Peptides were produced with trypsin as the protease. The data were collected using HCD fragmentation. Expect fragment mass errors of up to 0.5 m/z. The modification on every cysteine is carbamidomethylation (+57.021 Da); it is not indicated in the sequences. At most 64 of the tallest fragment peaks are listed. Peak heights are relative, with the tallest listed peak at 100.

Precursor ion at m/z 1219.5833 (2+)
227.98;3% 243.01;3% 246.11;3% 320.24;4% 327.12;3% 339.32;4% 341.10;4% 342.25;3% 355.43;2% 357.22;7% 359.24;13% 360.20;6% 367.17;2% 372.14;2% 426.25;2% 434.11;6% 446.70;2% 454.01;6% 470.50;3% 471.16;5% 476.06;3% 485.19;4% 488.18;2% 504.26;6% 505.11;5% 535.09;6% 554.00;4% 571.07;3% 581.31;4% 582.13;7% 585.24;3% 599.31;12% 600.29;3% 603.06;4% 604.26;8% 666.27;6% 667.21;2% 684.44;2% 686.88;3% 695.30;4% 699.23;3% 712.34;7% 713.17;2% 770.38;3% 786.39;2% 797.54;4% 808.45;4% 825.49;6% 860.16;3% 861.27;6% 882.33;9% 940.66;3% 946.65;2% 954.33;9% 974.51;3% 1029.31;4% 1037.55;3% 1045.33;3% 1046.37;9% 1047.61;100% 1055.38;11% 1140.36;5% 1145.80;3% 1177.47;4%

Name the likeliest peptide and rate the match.
KVENGALLETPEQFSEMTSGDR
Match probability: 0.99

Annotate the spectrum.
b2 227.98; b3 357.22; y4 434.11; b4-NH3 454.01; b4 471.16; y5 535.09; b6-H2O 581.31; b6-NH3 582.13; b6 599.31; b6 isotope 600.29; y6 666.27; y6 isotope 667.21; b7-NH3 695.30; b7 712.34; b7 isotope 713.17; a8 797.54; b8-NH3 808.45; b8 825.49; y8 882.33; b9 954.33; y9 1029.31; b10-H2O 1037.55; b19 2+ 1046.37; b10 1055.38; y10-NH3 1140.36